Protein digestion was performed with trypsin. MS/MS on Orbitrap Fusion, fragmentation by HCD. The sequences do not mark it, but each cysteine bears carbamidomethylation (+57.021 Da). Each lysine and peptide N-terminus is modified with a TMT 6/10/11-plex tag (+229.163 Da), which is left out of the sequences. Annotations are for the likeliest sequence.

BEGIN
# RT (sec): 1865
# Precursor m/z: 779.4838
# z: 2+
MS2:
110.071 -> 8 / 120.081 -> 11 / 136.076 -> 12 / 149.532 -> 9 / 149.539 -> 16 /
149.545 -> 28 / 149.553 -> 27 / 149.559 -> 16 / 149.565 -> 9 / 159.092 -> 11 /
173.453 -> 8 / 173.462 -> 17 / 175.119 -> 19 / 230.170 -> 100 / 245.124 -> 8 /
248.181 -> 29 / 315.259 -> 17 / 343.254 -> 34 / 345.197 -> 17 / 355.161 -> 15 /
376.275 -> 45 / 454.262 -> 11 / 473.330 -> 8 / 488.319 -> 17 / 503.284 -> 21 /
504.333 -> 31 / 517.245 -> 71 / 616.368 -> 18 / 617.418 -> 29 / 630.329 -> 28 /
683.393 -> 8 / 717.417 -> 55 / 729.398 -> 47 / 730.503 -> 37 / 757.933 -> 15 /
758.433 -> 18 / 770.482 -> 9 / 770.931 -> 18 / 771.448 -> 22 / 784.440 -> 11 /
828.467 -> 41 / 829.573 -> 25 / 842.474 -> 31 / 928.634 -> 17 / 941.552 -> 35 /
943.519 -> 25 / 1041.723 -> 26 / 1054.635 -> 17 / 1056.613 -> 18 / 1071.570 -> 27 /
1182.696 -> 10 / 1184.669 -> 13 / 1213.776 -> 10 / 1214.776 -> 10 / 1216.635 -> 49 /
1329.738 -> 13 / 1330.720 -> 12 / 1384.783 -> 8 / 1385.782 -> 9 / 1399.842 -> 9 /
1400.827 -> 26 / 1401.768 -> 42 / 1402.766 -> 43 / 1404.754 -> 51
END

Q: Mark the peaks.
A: 230.170: cleaved tag, 345.197: b1, 376.275: y1, 504.333: y2, 517.245: b3, 617.418: y3, 630.329: b4, 729.398: b5, 730.503: y4, 770.482: p-H2O++, 828.467: b6, 829.573: y5, 928.634: y6, 941.552: b7, 1041.723: y7, 1054.635: b8, 1182.696: b9, 1213.776: y9, 1214.776: y9 M+1

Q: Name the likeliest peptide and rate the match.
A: DGDIVVLLQK
Est. probability: 0.99

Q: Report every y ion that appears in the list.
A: y1, y2, y3, y4, y5, y6, y7 and y9.